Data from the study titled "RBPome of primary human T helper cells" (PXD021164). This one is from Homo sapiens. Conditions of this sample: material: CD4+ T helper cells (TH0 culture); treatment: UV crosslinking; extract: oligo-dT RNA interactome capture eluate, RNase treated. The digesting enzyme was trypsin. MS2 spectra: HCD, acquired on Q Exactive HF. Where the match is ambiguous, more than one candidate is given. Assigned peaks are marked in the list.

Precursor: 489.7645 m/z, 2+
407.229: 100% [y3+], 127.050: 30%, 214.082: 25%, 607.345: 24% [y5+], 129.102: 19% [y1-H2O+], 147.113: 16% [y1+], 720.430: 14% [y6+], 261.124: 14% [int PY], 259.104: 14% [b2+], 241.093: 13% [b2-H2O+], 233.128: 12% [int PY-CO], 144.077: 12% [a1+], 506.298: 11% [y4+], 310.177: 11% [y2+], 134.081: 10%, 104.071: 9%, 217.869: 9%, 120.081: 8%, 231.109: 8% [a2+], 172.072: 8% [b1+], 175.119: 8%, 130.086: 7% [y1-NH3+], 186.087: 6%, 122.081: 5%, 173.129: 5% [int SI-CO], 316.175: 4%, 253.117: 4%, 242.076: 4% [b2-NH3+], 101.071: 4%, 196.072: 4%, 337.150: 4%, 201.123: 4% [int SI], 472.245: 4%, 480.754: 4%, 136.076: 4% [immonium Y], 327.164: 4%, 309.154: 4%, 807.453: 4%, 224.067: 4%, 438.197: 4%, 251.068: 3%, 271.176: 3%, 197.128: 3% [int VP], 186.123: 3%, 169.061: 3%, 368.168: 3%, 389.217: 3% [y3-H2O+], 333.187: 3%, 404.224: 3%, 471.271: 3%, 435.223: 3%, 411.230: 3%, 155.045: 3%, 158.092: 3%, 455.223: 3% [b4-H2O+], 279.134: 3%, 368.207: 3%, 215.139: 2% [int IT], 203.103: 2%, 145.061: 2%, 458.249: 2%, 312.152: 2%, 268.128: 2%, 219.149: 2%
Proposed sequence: [Carbamidomethyl]-NSITVPYK
Certainty: 85%
Lower-ranked matches: none of these [15%]
Calculated monoisotopic mass: 977.5182 Da
Matched intensity: 59%
Cleavages seen: 7 of 7
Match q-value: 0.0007
Protein match: Transcriptional activator protein Pur-alpha (PURA, Q00577)
Location: 255-262
Protein's organism: Homo sapiens
Order not shown by the fragments: none